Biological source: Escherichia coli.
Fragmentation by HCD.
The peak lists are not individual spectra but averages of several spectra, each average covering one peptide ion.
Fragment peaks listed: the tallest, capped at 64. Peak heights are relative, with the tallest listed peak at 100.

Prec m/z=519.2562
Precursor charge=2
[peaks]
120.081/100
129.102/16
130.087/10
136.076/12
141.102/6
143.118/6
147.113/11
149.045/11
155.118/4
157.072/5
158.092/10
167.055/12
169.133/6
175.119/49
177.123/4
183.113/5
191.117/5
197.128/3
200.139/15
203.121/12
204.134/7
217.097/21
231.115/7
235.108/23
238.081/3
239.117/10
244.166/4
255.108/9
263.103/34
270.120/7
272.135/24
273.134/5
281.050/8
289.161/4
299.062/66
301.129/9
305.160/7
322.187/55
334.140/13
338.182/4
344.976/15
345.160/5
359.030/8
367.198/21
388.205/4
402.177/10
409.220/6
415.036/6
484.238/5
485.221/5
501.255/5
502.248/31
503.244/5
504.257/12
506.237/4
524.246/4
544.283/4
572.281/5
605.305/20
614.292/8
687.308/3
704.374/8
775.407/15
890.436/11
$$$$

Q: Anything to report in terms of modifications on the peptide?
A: Nope.

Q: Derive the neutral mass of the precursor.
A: Using (m/z − 1.00728) × 2, the mass is 1036.498 Da.

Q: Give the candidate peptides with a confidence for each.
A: FDAVTHYGK
Estimated confidence: very strong, 99%

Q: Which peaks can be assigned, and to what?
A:
120.08 → immonium F
129.10 → y1-H2O
130.09 → y1-NH3
136.08 → immonium Y
147.11 → y1
204.13 → y2
235.11 → a2
263.10 → b2
334.14 → b3
338.18 → internal-VTH
367.20 → y3
388.21 → y7++
402.18 → internal-THY
409.22 → internal-AVTH
504.26 → y4
605.31 → y5
704.37 → y6
775.41 → y7
890.44 → y8